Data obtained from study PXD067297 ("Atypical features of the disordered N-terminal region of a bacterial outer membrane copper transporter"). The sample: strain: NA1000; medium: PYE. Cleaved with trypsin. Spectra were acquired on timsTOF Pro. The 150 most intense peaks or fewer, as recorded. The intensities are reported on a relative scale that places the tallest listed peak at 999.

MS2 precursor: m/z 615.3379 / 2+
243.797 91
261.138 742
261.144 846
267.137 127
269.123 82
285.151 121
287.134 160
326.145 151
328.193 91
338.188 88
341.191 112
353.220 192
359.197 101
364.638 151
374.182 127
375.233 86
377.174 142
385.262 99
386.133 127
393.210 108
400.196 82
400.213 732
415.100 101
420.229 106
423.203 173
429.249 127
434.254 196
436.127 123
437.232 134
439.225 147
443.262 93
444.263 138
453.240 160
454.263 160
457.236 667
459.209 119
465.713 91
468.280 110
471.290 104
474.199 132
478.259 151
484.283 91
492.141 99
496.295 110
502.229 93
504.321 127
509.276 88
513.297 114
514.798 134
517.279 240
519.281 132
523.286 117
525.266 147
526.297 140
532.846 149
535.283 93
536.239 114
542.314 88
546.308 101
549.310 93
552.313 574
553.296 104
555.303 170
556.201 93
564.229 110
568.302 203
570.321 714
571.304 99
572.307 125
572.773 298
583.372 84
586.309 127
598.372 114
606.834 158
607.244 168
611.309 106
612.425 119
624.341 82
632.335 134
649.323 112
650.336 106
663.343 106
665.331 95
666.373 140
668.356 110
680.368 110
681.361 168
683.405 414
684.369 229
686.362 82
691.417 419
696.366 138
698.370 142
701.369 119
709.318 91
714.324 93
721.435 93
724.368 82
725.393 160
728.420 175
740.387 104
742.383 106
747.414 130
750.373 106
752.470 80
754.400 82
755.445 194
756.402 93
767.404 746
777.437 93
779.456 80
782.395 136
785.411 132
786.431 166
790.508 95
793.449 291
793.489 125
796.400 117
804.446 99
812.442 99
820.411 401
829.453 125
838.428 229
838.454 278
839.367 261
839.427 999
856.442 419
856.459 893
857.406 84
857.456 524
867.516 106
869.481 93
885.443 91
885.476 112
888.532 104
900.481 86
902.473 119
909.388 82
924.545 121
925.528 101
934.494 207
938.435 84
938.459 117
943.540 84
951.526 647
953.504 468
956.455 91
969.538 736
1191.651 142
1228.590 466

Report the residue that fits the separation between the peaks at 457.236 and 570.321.
A difference of 113.085 is observed; it matches leucine or isoleucine (L/I), residue mass 113.084.

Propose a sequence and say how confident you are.
ASQLGLNTAIIE (prob. 0.99)

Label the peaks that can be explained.
261.144 y(2) +IE | 546.308 y(5) +TAI | 943.540 y(9) | 287.134 b(3) +ASQ | 400.213 b(4) +L | 457.236 b(5) +G | 570.321 b(6) +L | 684.369 b(7) +N | 785.411 b(8) +T | 856.459 b(9) +A | 969.538 b(10) +I | 756.402 y(7)-NH3 | 812.442 y(8)-H2O | 925.528 y(9)-H2O | 269.123 b(3)-H2O | 439.225 b(5)-H2O | 552.313 b(6)-H2O | 553.296 b(6)-NH3 | 767.404 b(8)-H2O | 838.454 b(9)-H2O | 839.427 b(9)-NH3 | 951.526 b(10)-H2O | 606.834 precursor-NH3^2 | 857.456 b(9) isotope